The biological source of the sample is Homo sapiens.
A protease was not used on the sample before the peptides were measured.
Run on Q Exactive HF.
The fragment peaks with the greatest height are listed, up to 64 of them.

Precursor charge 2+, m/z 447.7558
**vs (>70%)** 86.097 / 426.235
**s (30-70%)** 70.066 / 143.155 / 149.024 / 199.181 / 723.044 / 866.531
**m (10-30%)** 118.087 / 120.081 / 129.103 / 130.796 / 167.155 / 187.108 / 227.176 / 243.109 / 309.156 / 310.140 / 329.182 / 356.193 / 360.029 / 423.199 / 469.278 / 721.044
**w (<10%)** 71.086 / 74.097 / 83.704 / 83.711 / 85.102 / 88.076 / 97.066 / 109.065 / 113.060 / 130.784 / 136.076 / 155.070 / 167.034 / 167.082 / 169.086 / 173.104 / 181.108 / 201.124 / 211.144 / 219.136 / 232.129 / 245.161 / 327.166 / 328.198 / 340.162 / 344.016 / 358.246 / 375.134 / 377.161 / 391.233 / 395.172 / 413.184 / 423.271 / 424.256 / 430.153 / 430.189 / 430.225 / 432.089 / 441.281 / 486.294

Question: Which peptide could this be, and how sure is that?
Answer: ILGGQPPNV (confidence 99%)

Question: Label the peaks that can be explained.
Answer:
70.066,P immonium
86.097,L/I immonium
118.087,y1+
199.181,a2+
227.176,b2+
232.129,y2+
243.109,internal-GGQ
309.156,internal-PPN
329.182,y3+
340.162,internal-GGQP
356.193,internal-LGGQ
426.235,y4+
441.281,a5+
469.278,b5+

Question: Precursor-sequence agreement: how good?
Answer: A theoretical m/z of 447.7558 puts the error at 0.0 ppm.